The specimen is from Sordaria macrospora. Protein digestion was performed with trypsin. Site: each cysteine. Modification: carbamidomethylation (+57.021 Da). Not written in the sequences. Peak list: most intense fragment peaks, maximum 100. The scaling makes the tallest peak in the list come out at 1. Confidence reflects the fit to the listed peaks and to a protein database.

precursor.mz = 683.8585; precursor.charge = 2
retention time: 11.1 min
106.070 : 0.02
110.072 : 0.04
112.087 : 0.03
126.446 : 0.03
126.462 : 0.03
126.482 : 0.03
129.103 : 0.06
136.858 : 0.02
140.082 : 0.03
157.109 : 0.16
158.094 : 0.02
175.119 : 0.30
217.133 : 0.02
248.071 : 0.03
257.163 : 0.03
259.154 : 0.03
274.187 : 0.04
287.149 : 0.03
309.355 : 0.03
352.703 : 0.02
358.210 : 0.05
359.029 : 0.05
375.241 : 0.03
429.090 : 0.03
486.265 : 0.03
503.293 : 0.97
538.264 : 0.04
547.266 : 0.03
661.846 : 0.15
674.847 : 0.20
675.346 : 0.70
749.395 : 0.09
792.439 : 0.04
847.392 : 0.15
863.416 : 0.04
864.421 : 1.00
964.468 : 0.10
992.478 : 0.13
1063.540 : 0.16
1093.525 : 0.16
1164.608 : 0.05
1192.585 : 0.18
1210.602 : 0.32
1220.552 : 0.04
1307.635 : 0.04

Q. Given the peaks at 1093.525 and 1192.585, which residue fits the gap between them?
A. The gap is 99.060, which matches valine (V), residue mass 99.068.

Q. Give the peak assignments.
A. 175.119: y1 +R, 274.187: y2 +V, 503.293: y4 +QT, 863.416: y8, 964.468: y9 +T, 1063.540: y10 +V, 1210.602: y11 +F, 749.395: b7, 864.421: b8 +D, 992.478: b9 +Q, 1093.525: b10 +T, 547.266: b10++, 1192.585: b11 +V, 157.109: y1-H2O, 158.094: y1-NH3, 257.163: y2-NH3, 358.210: y3-NH3, 486.265: y4-NH3, 287.149: b2-NH3, 847.392: b8-NH3, 538.264: b10-H2O++, 674.847: p-H2O++, 675.346: p-NH3++, 112.087: Imm-R-NH3

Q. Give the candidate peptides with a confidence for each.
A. RFVTSSADQTVR
ID confidence: 99%

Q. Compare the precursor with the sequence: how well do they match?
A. Referenced to the computed m/z of 683.8573, the error is +1.7 ppm.